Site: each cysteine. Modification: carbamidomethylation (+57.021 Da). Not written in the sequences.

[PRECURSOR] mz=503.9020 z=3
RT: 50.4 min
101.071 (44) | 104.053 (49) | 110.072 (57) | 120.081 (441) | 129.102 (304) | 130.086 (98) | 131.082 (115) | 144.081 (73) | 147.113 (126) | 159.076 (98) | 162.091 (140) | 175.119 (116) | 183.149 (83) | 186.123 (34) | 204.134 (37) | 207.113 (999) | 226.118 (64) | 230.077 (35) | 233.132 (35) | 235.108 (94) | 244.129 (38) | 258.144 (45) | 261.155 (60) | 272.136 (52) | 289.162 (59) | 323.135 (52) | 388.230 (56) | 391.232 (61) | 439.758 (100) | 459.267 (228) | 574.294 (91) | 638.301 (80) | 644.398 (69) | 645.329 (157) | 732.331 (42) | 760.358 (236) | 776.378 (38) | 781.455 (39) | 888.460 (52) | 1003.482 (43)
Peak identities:
m/z 120.081: imm(F)
m/z 131.082: internal SA-CO
m/z 159.076: internal SA
m/z 175.119: y1
m/z 207.113: a2
m/z 230.077: internal ND
m/z 235.108: b2
m/z 244.129: internal DK
m/z 272.136: y2-NH3
m/z 289.162: y2
m/z 388.230: y3
m/z 459.267: y4
m/z 574.294: y5
m/z 638.301: y12²⁺
m/z 645.329: y6
m/z 732.331: b7-H2O
m/z 760.358: y7
m/z 888.460: y8
m/z 1003.482: y9
Peptide: SFSANDKDADAVNR
ID confidence: 0.99
Modified residues: none
Precursor error: -0.9 ppm
Backbone bonds with an ion: 10 of 13
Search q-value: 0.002
Taxon: Bordetella bronchiseptica
Specificity: one end was not made by the enzyme
Stretches of unproven order: S1-F2, S3-N5

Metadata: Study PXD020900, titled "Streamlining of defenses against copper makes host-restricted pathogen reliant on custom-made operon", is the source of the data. The sample was prepared from Bordetella bronchiseptica. The sample: material: cells; medium: Stainer-Scholte medium. The protease used was trypsin. The instrument used was Q Exactive.